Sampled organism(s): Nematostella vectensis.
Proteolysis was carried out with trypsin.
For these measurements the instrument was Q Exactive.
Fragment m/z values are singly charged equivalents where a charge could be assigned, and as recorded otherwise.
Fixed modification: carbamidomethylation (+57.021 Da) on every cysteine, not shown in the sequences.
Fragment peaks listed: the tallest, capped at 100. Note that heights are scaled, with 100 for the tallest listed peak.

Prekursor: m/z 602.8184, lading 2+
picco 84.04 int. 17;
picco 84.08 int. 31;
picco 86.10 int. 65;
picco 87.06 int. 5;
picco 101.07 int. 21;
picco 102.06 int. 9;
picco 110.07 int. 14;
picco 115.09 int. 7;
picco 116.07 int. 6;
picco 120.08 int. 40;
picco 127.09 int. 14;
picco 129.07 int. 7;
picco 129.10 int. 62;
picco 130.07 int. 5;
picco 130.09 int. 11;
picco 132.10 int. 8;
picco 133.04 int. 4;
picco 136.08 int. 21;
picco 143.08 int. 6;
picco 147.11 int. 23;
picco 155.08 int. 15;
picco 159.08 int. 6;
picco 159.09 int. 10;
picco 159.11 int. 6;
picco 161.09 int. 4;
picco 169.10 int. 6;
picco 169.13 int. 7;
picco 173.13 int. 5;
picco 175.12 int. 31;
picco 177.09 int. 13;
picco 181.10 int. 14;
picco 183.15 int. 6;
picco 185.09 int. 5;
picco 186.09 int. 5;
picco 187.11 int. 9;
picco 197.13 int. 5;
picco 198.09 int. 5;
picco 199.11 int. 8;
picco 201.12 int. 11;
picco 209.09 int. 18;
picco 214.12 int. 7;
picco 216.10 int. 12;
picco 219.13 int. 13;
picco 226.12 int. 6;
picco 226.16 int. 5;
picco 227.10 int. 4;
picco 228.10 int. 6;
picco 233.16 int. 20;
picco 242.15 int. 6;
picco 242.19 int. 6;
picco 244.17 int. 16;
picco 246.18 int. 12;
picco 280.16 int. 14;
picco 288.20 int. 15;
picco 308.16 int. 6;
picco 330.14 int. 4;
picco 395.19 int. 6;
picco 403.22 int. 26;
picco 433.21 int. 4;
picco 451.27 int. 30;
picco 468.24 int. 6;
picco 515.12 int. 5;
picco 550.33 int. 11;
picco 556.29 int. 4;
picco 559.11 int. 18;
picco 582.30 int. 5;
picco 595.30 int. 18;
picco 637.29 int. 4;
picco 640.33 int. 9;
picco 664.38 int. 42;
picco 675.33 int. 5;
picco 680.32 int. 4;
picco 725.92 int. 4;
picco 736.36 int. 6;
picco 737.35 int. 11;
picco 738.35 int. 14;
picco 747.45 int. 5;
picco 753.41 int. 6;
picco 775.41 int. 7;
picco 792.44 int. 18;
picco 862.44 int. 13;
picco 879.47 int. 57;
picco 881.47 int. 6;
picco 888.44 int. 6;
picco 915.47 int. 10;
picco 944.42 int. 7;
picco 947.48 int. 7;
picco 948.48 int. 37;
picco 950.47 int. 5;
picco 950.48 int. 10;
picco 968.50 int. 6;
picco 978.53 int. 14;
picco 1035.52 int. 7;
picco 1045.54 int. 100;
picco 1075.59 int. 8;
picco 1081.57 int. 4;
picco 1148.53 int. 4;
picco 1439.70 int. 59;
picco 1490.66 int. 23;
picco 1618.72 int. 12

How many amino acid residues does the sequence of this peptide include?
A total of 10 residues.

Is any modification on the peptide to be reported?
No modification to report.

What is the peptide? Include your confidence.
EPVSQNVYIR
Probability correct: 99%

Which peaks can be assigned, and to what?
84.04  imm(E-H2O)
86.10  imm(L/I)
87.06  imm(N)
101.07  imm(Q)
102.06  a(1)
136.08  imm(Y)
175.12  y(1)
199.11  a(2)
209.09  b(2)-H2O
227.10  b(2)
288.20  y(2)
308.16  b(3)-H2O
330.14  int SQN
395.19  b(4)-H2O
451.27  y(3)
550.33  y(4)
637.29  b(6)-H2O
664.38  y(5)
736.36  b(7)-H2O
737.35  b(7)-NH3
775.41  y(6)-NH3
792.44  y(6)
862.44  y(7)-NH3
879.47  y(7)
978.53  y(8)
1075.59  y(9)

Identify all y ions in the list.
y1, y2, y3, y4, y5, y6, y7, y8 and y9.

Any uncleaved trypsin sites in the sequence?
Zero.

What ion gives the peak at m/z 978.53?
The peak at m/z 978.53 is the ion y(8), which here means the last 8 residues (VSQNVYIR), charge 1+.

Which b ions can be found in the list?
b2.